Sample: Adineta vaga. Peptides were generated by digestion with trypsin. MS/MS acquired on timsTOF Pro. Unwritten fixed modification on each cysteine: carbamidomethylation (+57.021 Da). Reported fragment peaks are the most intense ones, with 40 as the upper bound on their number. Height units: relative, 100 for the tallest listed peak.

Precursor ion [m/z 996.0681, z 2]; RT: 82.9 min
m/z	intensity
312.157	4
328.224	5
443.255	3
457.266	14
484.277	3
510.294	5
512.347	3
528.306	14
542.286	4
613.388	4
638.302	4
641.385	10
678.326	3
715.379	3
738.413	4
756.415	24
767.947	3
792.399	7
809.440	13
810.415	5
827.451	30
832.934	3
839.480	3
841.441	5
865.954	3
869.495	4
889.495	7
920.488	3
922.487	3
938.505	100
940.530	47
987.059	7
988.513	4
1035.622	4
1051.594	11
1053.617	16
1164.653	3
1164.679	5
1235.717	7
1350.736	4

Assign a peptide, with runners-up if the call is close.
TLLEALDAILPPQRPTDK
How sure: 99%

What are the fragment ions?
  328.224 b3
  457.266 b4
  510.294 b5-H2O
  528.306 b5
  613.388 a6
  641.385 b6
  738.413 b7-H2O
  756.415 b7
  767.947 y14++
  809.440 b8-H2O
  827.451 b8
  841.441 y7
  920.488 y8-H2O
  938.505 y8
  940.530 b9
  987.059 precursor-H2O++
  1035.622 b10-H2O
  1051.594 y9
  1053.617 b10
  1164.679 y10
  1235.717 y11
  1350.736 y12

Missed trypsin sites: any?
Zero missed sites.

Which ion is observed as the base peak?
Assignment for m/z 938.505: y8, i.e. the last 8 residues (PPQRPTDK), charge 1+.

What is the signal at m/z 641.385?
Identity of m/z 641.385: b6 - the first 6 residues (TLLEAL), charge 1+.